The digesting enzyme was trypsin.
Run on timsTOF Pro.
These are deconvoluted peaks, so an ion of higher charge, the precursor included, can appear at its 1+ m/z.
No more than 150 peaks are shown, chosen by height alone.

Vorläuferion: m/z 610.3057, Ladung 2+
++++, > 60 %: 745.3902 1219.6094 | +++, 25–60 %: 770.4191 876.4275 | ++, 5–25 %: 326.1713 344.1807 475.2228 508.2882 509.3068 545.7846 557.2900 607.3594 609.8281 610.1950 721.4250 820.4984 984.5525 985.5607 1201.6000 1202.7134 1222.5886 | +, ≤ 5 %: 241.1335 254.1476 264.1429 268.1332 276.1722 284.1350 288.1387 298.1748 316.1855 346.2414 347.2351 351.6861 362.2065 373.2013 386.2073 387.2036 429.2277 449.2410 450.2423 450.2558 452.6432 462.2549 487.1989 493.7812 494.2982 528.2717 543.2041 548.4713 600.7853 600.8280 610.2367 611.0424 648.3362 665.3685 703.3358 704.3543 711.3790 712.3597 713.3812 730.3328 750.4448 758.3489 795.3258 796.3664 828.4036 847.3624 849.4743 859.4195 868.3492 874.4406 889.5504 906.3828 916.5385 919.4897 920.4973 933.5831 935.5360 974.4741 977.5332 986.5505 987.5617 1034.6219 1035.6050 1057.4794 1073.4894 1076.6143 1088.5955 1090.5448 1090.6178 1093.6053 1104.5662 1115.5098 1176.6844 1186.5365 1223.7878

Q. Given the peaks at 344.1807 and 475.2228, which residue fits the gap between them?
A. For a gap of 131.0421, the match is methionine (M), with residue mass 131.0405.

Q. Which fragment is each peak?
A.
m/z 347.2351: y3 +SIK
m/z 462.2549: y4 +D
m/z 648.3362: y5 +W
m/z 745.3902: y6 +P
m/z 373.2013: y6^2
m/z 876.4275: y7 +M
m/z 1090.5448: y8 +K[hydroxyisobutyryl]
m/z 545.7846: y8^2
m/z 344.1807: b2 +EK[hydroxyisobutyryl]
m/z 475.2228: b3 +M
m/z 758.3489: b5 +PW
m/z 1073.4894: b8 +DSI
m/z 859.4195: y7-NH3
m/z 326.1713: b2-H2O
m/z 316.1855: a2
m/z 1219.6094: p

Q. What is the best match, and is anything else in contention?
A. EK[hydroxyisobutyryl]MPWDSIK
Confidence in the match: 90%
Other possibilities: none close

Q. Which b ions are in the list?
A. b2, b3, b5 and b8.

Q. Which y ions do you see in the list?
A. y3, y4, y5, y6, y7 and y8.

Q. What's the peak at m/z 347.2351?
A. The annotation at m/z 347.2351 is y3, which stands for the last 3 residues (SIK), charge 1+.